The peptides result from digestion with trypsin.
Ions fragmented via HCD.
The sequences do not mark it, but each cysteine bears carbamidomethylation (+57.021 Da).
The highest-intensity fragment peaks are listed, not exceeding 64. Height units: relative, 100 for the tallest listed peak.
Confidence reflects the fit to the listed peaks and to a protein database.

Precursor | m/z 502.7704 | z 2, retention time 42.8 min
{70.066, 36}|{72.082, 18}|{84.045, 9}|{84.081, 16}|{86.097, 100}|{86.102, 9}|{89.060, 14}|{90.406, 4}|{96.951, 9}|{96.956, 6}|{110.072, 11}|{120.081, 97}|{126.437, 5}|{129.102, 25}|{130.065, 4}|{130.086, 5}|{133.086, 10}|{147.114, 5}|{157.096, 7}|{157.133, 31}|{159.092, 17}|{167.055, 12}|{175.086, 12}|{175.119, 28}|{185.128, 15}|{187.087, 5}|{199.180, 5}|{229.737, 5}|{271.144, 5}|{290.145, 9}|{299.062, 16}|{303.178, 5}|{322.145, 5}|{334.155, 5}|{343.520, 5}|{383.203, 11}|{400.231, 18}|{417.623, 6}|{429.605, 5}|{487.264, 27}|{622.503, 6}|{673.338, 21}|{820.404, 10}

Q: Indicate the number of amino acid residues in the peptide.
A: 9 residues in total.

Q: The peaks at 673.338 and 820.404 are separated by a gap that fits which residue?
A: The spacing of 147.066 matches phenylalanine (F), whose residue mass is 147.068.

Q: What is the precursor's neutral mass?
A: Mass (neutral) 1003.526 Da, computed as (m/z − 1.00728) × 2.

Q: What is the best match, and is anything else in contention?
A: ALFWSPAGR
Confidence in the match: 0.99
Could also be: none

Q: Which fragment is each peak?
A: {"y1": 175.119, "y3": 303.178, "y4": 400.231, "y5": 487.264, "y6": 673.338, "y7": 820.404, "b2": 185.128, "y4-NH3": 383.203, "a2": 157.133, "int FW": 334.155, "immonium P": 70.066, "immonium L/I": 86.097, "immonium F": 120.081, "immonium W": 159.092}

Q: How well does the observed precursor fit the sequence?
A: Taking 502.7693 as the calculated m/z, the error equals +2.3 ppm.

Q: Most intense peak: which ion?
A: The ion immonium L/I gives the peak at m/z 86.097; it corresponds to the immonium ion of leucine or isoleucine.